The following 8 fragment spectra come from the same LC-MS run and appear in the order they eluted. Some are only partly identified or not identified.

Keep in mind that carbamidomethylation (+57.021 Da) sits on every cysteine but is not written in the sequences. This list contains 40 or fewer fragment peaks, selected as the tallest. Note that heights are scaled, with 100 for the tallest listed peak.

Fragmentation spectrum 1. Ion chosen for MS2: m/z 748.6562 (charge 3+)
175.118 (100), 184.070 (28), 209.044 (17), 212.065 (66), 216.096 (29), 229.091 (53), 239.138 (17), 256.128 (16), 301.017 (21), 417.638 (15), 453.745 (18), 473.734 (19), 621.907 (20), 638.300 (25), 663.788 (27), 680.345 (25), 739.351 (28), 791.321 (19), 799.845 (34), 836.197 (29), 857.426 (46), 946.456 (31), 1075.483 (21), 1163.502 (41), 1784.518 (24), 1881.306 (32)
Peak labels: 175.118 is y1 +R, 680.345 is y5, 946.456 is y7 +HE, 473.734 is y7 2+, 1163.502 is y9 +GC, 663.788 is y10 2+ +Y, 799.845 is y13 2+ +GNT, 229.091 is b2 +NN, 791.321 is y13-NH3 2+, 212.065 is b2-NH3, 216.096 is internal NT
Peptide: NNTDSLGNTYGCHENFLMR isolated at M+1 [90%]
Mods: only the fixed ones; Species: Nitrospira moscoviensis

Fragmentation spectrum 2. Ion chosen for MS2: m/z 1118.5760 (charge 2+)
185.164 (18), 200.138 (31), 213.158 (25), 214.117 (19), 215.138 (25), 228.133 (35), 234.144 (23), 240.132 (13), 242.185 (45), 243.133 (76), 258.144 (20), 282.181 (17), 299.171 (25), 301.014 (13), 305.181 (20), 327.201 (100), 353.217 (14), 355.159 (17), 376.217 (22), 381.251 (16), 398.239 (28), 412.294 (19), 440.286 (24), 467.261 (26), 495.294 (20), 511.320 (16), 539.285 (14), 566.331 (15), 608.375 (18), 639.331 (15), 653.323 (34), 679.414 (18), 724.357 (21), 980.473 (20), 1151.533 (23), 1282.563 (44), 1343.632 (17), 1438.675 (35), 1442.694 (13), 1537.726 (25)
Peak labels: 234.144 is y2 +SK, 305.181 is y3 +A, 376.217 is y4 +A, 539.285 is y5 +Y, 653.323 is y6 +N, 724.357 is y7 +A, 980.473 is y10 +AGQ, 1151.533 is y12 +GN, 1282.563 is y13 +M, 1438.675 is y15 +GV, 1537.726 is y16 +V, 213.158 is b2 +IV, 327.201 is b3 +N, 440.286 is b4 +I, 511.320 is b5 +A, 679.414 is b7-H2O, 185.164 is a2, 200.138 is internal NI-CO, 214.117 is internal VN, 228.133 is internal NI, 240.132 is internal ASV-H2O, 258.144 is internal ASV, 299.171 is internal NIA, 398.239 is internal VNIA
Peptide: IVNIASVVGVMGNAGQANYAASK isolated at M+2 [99%]
Mods: none; Species: Nitrospira moscoviensis

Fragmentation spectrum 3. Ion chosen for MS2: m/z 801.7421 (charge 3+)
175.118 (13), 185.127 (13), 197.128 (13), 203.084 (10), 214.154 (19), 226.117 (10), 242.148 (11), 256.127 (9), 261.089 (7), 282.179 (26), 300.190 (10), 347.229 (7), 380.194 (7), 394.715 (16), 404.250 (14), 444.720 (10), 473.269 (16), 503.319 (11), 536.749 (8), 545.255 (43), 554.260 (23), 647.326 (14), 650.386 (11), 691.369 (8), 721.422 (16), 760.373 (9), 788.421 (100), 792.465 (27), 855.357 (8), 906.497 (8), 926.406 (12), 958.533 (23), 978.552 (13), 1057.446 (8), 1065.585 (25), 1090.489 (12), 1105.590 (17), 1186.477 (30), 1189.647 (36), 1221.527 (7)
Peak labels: 347.229 is y3 +SLK, 404.250 is y4 +G, 503.319 is y5 +V, 650.386 is y6 +F, 721.422 is y7 +A, 792.465 is y8 +A, 978.552 is y10 +SV, 1065.585 is y11 +S, 242.148 is b2 +QI, 554.260 is b10 2+, 760.373 is b7-NH3, 380.194 is b7-H2O 2+, 444.720 is b8-NH3 2+, 1090.489 is b10-NH3, 545.255 is b10-H2O 2+, 1221.527 is b11-NH3, 214.154 is a2
Peptide: QIAAHQQQSDMVSSVAAFVGSLK isolated at M+1 [90%]
Mods: none; Species: Nitrospira moscoviensis

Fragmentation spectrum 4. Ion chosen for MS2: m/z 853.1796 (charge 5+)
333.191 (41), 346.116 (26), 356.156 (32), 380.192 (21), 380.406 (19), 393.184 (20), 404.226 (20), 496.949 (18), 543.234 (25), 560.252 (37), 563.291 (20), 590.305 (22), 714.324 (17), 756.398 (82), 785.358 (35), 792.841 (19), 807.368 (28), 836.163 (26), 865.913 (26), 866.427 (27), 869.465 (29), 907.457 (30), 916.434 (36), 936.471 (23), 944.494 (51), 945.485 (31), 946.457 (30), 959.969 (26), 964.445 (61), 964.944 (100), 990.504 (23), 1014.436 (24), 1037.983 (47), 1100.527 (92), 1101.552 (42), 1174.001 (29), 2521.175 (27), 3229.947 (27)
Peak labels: 333.191 is y2 +WK, 404.226 is y3 +A, 964.445 is y16 2+, 1037.983 is y17 2+ +F, 346.116 is b3 +ANC, 560.252 is b5 +TL, 714.324 is b7 +PG, 785.358 is b8 +A, 563.291 is internal PTNHI, 964.944 is y16 2+ iso1
Peptide: ANCTLPGAATGCSTANTFENFFPTNHIHMGYMDVQAWK isolated at M+2 [55%]; other [45%]

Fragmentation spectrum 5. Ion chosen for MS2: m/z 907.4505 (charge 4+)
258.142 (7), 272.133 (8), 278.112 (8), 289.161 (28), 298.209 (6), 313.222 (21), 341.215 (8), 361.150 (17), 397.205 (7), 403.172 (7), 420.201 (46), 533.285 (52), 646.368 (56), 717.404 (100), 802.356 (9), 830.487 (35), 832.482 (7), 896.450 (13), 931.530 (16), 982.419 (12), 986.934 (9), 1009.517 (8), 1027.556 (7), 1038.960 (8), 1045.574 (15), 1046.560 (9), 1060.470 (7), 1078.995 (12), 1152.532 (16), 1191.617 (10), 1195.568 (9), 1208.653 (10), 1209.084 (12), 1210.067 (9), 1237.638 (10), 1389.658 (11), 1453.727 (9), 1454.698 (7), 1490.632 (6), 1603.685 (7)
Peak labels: 289.161 is y3 +GGR, 420.201 is y4 +M, 533.285 is y5 +L, 646.368 is y6 +I, 717.404 is y7 +A, 830.487 is y8 +L, 931.530 is y9 +T, 1045.574 is y10 +N, 1208.653 is y11 +Y, 341.215 is b4, 1078.995 is b19 2+, 1152.532 is b20 2+ +F, 1209.084 is b21 2+ +L, 1454.698 is b25 2+, 272.133 is y3-NH3, 403.172 is y4-NH3, 1027.556 is y10-H2O, 1191.617 is y11-NH3, 1453.727 is y25-H2O 2+, 1389.658 is b24-NH3 2+, 313.222 is a4, 258.142 is internal GVT, 278.112 is internal NY, 298.209 is internal LAI, 361.150 is internal TMQ
Peptide: ALGVTMQLPTDDRHNYSQEFLYNTLAILMGGR isolated at M+2 [90%]
Mods: none; Species: Nitrospira moscoviensis

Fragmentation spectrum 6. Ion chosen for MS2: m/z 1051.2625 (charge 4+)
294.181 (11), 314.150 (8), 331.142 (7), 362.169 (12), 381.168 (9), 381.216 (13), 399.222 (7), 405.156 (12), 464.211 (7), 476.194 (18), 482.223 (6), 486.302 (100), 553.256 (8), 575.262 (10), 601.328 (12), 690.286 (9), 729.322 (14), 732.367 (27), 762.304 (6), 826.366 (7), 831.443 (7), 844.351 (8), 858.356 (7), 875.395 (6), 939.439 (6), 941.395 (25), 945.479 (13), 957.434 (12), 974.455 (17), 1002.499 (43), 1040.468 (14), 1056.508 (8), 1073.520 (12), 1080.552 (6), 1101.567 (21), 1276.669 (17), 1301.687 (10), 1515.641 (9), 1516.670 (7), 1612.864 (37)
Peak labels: 486.302 is y4, 601.328 is y5 +D, 732.367 is y6 +M, 831.443 is y7 +V, 945.479 is y8 +N, 1002.499 is y9 +G, 1101.567 is y10 +V, 1301.687 is y12 +SL, 1612.864 is y15 +PTL, 762.304 is b7, 875.395 is b8 +L, 974.455 is b9 +V, 1073.520 is b10 +V, 858.356 is b8-NH3, 957.434 is b9-NH3, 331.142 is internal CAV, 399.222 is internal PTLS, 405.156 is internal PFC, 476.194 is internal PFCA, 482.223 is internal PDPAT, 553.256 is internal PDPATA, 575.262 is internal PFCAV
Peptide: AINNSDM[Oxidation]LVVPDPATACLDPFCAVPTLSLVGNVMDPITR isolated at M+2 [90%]
Mods: oxidation on M7; Species: Nitrospira moscoviensis

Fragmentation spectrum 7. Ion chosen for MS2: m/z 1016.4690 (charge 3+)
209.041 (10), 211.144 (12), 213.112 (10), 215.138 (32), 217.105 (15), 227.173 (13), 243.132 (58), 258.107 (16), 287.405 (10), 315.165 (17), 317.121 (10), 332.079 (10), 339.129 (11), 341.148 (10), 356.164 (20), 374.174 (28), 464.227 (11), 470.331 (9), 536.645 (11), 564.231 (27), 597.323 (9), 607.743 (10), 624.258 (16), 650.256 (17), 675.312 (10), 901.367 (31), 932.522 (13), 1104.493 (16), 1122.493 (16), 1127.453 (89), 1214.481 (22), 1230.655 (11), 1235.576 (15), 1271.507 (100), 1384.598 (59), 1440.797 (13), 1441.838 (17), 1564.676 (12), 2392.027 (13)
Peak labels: 464.227 is y4, 624.258 is y5 +C, 901.367 is y7 +NY, 1127.453 is y9 +PE, 564.231 is y9 2+, 1214.481 is y10 +S, 607.743 is y10 2+, 1271.507 is y11 +G, 1384.598 is y12 +L, 243.132 is b2 +EL, 374.174 is b3 +M, 1122.493 is b10, 1235.576 is b11 +I, 356.164 is b3-H2O, 1104.493 is b10-H2O, 215.138 is a2, 227.173 is internal II, 258.107 is internal QE, 315.165 is internal ISN
Peptide: ELMVGMGFQEIISNILGSPENYCSAMR isolated at M+1 [65%]; ELMVGMGFQEIISN[Deamidated]ILGSPENYCSAMR [25%]
Deamidation and a 13C precursor both add about 1 Da.
Species: Nitrospira moscoviensis

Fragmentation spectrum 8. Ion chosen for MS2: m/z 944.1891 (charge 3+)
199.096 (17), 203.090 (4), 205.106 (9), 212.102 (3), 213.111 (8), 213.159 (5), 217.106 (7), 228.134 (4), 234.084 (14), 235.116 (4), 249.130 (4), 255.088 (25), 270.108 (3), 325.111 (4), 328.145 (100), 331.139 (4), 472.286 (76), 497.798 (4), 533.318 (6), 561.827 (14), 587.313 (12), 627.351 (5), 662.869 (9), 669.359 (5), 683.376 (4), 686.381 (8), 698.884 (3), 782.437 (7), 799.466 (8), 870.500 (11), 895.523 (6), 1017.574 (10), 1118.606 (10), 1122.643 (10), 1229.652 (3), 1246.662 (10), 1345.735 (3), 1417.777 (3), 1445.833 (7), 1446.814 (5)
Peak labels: 472.286 is y4, 587.313 is y5 +D, 686.381 is y6 +V, 799.466 is y7 +L, 870.500 is y8 +A, 1017.574 is y9 +F, 1118.606 is y10 +T, 1246.662 is y11 +Q, 1345.735 is y12 +V, 213.159 is b2 +IV, 669.359 is b6, 782.437 is b7 +L, 895.523 is b8 +I, 1122.643 is b11 +VAG, 228.134 is y4-NH3 2+, 1229.652 is y11-NH3
Peptide: IVAQQELIVAGM[Oxidation]AAAVQTFALVDPSLR isolated at M+3 [90%]
Mods: oxidation on M12; Species: Nitrospira moscoviensis

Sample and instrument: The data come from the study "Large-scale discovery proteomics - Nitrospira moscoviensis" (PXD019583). organism=Nitrospira moscoviensis. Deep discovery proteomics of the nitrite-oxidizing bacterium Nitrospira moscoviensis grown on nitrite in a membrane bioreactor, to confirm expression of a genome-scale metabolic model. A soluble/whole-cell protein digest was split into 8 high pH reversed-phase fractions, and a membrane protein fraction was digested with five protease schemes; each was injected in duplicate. The sample: run type: fraction series; strain: M-1; genome: NZ_CP011801.1; material: cells; medium: NOB mineral salts medium with nitrite; setting: membrane bioreactor, steady state; extract: soluble protein fraction, high pH reversed-phase fractionated; fraction: high pH fraction 8. For digestion, trypsin was used. Data acquired on Q Exactive.